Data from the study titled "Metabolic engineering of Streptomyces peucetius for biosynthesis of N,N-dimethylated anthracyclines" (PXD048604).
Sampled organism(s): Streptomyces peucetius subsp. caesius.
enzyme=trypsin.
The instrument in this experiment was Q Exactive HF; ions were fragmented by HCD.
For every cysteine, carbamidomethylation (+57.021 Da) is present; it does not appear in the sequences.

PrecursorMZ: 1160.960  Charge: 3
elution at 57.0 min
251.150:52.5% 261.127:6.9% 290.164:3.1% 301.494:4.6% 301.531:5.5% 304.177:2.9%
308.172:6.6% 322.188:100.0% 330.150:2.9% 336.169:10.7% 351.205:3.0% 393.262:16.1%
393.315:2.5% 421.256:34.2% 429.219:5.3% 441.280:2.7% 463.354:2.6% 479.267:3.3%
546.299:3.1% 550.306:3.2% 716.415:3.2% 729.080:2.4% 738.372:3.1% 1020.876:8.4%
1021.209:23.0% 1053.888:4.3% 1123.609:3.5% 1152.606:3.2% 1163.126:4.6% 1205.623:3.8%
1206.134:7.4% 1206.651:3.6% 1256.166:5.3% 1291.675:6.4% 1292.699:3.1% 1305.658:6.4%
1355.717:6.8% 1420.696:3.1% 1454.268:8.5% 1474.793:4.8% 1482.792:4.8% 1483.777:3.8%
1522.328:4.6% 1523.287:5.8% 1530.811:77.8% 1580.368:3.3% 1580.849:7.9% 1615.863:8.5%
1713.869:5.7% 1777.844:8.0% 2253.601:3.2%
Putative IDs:
  IHAVPGPVQATSPGGVQSPARPPVWLLGSSGFSAR, uncertain
Neutral mass: 3479.858 Da
Explained peaks:
251.150:52.5% [b2] 261.127:6.9% [?] 290.164:3.1% [?] 301.494:4.6% [?] 301.531:5.5% [?] 304.177:2.9% [b3-H2O]
308.172:6.6% [internal HAV] 322.188:100.0% [b3] 330.150:2.9% [?] 336.169:10.7% [?] 351.205:3.0% [internal VPGP] 393.262:16.1% [a4]
393.315:2.5% [?] 421.256:34.2% [b4] 429.219:5.3% [?] 441.280:2.7% [?] 463.354:2.6% [?] 479.267:3.3% [?]
546.299:3.1% [?] 550.306:3.2% [?] 716.415:3.2% [?] 729.080:2.4% [?] 738.372:3.1% [?] 1020.876:8.4% [?]
1021.209:23.0% [?] 1053.888:4.3% [?] 1123.609:3.5% [?] 1152.606:3.2% [?] 1163.126:4.6% [?] 1205.623:3.8% [y24++]
1206.134:7.4% [y24++ iso1] 1206.651:3.6% [?] 1256.166:5.3% [y25++] 1291.675:6.4% [y26++] 1292.699:3.1% [?] 1305.658:6.4% [?]
1355.717:6.8% [y27++] 1420.696:3.1% [?] 1454.268:8.5% [?] 1474.793:4.8% [?] 1482.792:4.8% [?] 1483.777:3.8% [?]
1522.328:4.6% [?] 1523.287:5.8% [?] 1530.811:77.8% [y31++] 1580.368:3.3% [y32++] 1580.849:7.9% [?] 1615.863:8.5% [y33++]
1713.869:5.7% [?] 1777.844:8.0% [?] 2253.601:3.2% [?]